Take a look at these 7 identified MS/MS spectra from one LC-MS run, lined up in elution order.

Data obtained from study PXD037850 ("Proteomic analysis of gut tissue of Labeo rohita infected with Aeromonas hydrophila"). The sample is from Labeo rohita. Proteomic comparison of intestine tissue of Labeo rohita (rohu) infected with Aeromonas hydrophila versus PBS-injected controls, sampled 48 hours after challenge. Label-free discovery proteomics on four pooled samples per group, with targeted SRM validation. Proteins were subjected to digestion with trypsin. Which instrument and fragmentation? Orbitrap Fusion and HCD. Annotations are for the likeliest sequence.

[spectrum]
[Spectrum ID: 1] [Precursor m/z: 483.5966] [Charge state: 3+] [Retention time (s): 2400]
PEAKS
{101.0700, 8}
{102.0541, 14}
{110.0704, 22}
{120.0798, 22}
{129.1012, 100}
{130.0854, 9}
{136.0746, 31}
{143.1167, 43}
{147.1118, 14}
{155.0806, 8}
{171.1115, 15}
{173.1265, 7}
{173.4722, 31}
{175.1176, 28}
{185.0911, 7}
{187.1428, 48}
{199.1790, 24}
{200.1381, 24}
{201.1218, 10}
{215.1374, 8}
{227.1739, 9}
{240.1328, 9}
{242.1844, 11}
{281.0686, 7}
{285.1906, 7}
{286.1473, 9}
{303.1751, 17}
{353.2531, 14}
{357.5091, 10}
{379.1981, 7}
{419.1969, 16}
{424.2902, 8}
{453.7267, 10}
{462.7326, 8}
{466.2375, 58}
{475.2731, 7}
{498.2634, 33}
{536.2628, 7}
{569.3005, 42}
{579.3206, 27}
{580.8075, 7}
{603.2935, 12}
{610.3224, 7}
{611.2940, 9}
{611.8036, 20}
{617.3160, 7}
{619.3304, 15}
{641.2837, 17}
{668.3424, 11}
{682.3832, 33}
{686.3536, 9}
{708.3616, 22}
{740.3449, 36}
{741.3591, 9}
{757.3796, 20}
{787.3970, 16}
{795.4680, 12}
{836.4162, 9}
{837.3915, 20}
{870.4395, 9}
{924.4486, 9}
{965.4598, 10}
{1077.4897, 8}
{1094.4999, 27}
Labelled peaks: 101.0700 Q immonium; 102.0541 E immonium; 136.0746 Y immonium; 175.1176 y1; 199.1790 a2; 227.1739 b2; 286.1473 y2-NH3; 303.1751 y2; 466.2375 y3; 579.3206 y4; 603.2935 y9-NH3++; 611.8036 y9++; 668.3424 y10++; 708.3616 y5; 836.4162 y6; 965.4598 y7; 1094.4999 y8
Candidates, best first:
- ILKEEQELYQR (prob. 0.99)

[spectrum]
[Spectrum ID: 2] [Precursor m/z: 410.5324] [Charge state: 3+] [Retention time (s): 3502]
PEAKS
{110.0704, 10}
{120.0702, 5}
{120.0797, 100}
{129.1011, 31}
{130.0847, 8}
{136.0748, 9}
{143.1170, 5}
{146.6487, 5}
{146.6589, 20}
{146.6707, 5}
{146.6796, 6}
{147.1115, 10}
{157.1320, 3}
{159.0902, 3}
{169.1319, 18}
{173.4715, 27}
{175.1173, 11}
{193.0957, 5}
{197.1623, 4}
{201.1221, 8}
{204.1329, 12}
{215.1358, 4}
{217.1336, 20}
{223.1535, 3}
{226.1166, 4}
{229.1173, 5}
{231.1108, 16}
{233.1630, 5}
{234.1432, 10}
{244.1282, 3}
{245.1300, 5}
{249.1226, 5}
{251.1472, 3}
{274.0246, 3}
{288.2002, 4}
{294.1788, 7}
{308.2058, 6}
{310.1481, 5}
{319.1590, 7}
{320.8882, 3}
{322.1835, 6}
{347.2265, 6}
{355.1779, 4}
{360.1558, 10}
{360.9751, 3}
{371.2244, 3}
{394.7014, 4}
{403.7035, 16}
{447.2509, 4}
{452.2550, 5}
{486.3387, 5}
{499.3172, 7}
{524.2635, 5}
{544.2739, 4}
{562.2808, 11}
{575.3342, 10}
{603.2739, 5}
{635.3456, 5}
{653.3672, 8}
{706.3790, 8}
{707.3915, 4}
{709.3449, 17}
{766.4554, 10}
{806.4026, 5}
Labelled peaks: 120.0797 F immonium; 129.1011 y1-H2O; 130.0847 y1-NH3; 147.1115 y1; 204.1329 y2; 249.1226 a2; 319.1590 y3; 355.1779 y6++; 360.1558 int. PFD; 394.7014 y7-H2O++; 403.7035 y7++; 447.2509 y4; 544.2739 y5-H2O; 562.2808 y5; 603.2739 int. PFDKD; 709.3449 y6; 806.4026 y7
Candidates, best first:
- EFFPFDKDGK (prob. 0.99)

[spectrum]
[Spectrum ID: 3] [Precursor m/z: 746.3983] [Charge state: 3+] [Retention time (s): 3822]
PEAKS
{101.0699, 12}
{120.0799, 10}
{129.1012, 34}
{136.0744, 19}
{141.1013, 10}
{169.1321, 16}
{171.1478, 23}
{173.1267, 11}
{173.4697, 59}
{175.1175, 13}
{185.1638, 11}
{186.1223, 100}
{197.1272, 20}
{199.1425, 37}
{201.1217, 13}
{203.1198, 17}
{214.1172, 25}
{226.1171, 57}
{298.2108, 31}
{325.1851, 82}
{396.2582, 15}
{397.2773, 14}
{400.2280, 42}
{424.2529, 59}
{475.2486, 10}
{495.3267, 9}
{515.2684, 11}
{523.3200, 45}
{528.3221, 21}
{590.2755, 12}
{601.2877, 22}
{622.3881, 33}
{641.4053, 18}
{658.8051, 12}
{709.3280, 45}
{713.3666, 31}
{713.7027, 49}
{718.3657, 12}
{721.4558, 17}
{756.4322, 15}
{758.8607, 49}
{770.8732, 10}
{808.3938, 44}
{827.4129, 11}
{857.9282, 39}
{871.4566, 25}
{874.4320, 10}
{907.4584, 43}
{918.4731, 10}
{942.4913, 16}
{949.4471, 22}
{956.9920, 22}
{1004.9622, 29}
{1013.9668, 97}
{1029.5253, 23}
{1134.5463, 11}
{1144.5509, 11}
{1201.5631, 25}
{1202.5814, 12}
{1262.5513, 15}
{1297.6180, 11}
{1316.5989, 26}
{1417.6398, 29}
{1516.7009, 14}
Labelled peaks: 101.0699 Q immonium; 169.1321 a2; 171.1478 int. VV-CO; 173.1267 int. VT-CO; 175.1175 y1; 186.1223 int. KG; 197.1272 b2; 199.1425 int. VV; 201.1217 int. VT; 226.1171 int. PQ; 298.2108 int. VVV; 325.1851 b3; 396.2582 a4; 397.2773 int. VVVV; 400.2280 y4; 424.2529 b4; 495.3267 a5; 515.2684 y10++; 523.3200 b5; 528.3221 y5; 601.2877 y12++; 622.3881 b6; 641.4053 y6; 658.8051 y13++; 709.3280 y14++; 713.3666 y21+++; 713.7027 y21+++ isotope; 721.4558 b7; 756.4322 y7; 758.8607 y15++; 808.3938 y16++; 857.9282 y17++; 871.4566 y8; 907.4584 y18++; 942.4913 y9; 956.9920 y19++; 1029.5253 y10; 1144.5509 y11; 1201.5631 y12; 1316.5989 y13; 1417.6398 y14; 1516.7009 y15
Candidates, best first:
- VPQVVVVVTDGDSADDIKGPAR (prob. 0.99)

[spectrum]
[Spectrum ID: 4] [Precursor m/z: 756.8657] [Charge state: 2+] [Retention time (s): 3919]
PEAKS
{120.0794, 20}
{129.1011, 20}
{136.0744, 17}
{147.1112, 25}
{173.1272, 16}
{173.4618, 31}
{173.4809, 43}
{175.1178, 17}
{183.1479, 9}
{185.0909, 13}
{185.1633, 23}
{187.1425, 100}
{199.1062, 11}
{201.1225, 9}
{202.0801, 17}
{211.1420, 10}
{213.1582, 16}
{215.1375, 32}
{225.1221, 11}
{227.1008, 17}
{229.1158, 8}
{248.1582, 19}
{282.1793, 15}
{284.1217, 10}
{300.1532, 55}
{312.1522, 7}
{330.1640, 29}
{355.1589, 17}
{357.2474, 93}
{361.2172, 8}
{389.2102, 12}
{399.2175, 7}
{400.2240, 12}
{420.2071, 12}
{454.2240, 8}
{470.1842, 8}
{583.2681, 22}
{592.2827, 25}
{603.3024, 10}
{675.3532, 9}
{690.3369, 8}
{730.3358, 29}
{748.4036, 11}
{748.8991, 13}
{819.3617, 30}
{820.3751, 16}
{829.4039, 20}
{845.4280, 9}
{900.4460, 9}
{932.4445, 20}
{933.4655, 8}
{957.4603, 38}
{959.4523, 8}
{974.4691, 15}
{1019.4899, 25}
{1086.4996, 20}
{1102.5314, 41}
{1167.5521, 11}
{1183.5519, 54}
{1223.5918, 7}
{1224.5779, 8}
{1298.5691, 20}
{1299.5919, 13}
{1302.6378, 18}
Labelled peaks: 120.0794 F immonium; 129.1011 y1-H2O; 136.0744 Y immonium; 147.1112 y1; 187.1425 a2; 215.1375 b2; 248.1582 y2; 284.1217 int. PEG; 312.1522 b3-H2O; 330.1640 b3; 355.1589 int. PEGA; 420.2071 y4; 454.2240 int. PEGAV; 583.2681 y5; 592.2827 y11++; 730.3358 y6; 829.4039 y7; 900.4460 y8; 957.4603 y9; 1086.4996 y10; 1183.5519 y11; 1298.5691 y12
Candidates, best first:
- TLDPEGAVFYGDTK (prob. 0.99)

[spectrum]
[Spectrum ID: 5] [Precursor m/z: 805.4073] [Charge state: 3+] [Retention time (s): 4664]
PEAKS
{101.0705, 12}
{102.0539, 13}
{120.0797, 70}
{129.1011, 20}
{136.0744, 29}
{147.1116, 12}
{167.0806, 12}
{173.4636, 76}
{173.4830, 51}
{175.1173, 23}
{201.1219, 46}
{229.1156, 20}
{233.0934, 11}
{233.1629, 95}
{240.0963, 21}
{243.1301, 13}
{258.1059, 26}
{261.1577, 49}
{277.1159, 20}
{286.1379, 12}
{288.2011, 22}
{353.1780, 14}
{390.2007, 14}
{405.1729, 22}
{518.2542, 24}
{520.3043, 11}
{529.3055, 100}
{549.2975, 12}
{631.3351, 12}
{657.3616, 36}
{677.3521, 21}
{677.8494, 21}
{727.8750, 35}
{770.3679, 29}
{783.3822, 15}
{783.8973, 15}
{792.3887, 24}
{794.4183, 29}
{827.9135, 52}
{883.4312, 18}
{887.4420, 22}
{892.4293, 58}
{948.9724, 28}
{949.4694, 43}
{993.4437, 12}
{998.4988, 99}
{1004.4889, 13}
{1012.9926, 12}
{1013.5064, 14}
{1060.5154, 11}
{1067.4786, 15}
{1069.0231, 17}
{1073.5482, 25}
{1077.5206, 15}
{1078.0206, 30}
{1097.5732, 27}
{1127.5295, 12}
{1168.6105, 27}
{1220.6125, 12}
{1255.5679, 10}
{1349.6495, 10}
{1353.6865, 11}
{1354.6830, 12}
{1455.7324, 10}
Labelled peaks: 101.0705 Q immonium; 102.0539 E immonium; 120.0797 F immonium; 175.1173 y1; 201.1219 int. SI; 233.1629 a2; 240.0963 int. EQ-H2O; 243.1301 int. LE; 258.1059 int. EQ; 261.1577 b2; 277.1159 int. FE; 288.2011 y2; 390.2007 b3; 405.1729 int. FEQ; 518.2542 b4; 529.3055 y5; 549.2975 y10++; 631.3351 b5; 657.3616 y6; 677.3521 y13++; 677.8494 y13++ isotope; 727.8750 y14++; 783.3822 y15-H2O++; 792.3887 y15++; 794.4183 y7; 827.9135 y16++; 883.4312 y17-H2O++; 892.4293 y17++; 948.9724 y18++; 949.4694 y18++ isotope; 998.4988 y9; 1004.4889 y19-NH3++; 1012.9926 y19++; 1069.0231 y20-NH3++; 1077.5206 y20++; 1078.0206 y20++ isotope; 1097.5732 y10; 1168.6105 y11; 1353.6865 y13; 1354.6830 y13 isotope
Candidates, best first:
- LFEQLEAETGQAVGFHQPGSIR (prob. 0.99)

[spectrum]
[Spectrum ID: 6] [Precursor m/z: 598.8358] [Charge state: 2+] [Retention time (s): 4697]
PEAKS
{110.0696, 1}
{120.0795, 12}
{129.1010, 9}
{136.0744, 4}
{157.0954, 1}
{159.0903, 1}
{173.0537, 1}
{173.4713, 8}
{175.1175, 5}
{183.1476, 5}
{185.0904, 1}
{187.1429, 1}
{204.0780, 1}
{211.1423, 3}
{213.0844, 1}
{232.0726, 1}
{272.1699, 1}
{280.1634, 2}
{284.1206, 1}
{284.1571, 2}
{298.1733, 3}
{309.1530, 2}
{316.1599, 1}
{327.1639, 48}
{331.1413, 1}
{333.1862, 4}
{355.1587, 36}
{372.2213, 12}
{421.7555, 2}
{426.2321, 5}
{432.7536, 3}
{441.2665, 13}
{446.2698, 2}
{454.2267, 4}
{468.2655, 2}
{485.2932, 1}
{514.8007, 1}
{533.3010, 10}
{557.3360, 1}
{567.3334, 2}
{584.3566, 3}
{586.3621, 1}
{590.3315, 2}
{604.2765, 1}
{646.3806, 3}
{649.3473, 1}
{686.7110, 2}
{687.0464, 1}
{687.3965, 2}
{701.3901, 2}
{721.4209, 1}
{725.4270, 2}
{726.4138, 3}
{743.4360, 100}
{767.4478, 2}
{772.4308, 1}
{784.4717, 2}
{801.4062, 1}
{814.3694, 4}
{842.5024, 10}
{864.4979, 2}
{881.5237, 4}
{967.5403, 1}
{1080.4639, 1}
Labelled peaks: 129.1010 int. GV-CO; 157.0954 int. GV; 175.1175 y1; 183.1476 int. PL-CO; 211.1423 int. PL; 280.1634 int. PLS-H2O; 298.1733 int. PLS; 316.1599 y3-NH3; 327.1639 a4; 333.1862 y3; 355.1587 b4; 372.2213 y7++; 421.7555 y8++; 426.2321 a5; 446.2698 y4; 454.2267 b5; 533.3010 y5; 646.3806 y6; 725.4270 y7-H2O; 726.4138 y7-NH3; 743.4360 y7; 842.5024 y8
Candidates, best first:
- (-17.03)-QSGVVPLSIGTR (prob. 0.99)

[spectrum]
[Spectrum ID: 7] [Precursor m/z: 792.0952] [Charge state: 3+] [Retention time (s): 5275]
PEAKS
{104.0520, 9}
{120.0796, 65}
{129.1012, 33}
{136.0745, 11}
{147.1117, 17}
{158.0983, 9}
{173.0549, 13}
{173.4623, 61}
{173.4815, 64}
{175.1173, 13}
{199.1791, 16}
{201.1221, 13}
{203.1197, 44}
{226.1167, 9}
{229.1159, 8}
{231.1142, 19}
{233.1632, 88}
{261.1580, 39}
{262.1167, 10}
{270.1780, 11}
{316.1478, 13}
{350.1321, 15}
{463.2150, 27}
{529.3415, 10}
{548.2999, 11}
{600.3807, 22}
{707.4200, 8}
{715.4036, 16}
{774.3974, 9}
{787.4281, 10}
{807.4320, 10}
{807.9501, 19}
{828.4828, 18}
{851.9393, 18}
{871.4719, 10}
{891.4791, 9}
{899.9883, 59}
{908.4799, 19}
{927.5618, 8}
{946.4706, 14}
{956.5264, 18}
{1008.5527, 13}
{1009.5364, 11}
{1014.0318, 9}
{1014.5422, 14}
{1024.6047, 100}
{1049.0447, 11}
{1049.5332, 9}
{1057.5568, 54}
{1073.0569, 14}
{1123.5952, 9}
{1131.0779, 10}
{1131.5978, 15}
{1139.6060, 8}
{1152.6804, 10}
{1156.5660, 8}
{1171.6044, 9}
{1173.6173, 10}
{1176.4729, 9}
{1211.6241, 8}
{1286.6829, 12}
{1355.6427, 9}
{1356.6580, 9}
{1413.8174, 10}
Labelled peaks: 120.0796 F immonium; 175.1173 y1; 201.1221 int. DI-CO; 229.1159 int. DI; 233.1632 a2; 261.1580 b2; 262.1167 int. FN; 316.1478 int. SDI; 350.1321 int. FSD; 463.2150 b4; 529.3415 y5; 600.3807 y6; 715.4036 y7; 828.4828 y8; 871.4719 y16++; 891.4791 y17-NH3++; 899.9883 y17++; 927.5618 y9; 956.5264 y18++; 1014.0318 y19++; 1014.5422 y19++ isotope; 1024.6047 y10; 1049.0447 y20-NH3++; 1057.5568 y20++; 1131.0779 y21++; 1413.8174 y13
Candidates, best first:
- LFSDIGQAEFNKPVLDAAAVLR (prob. 0.99)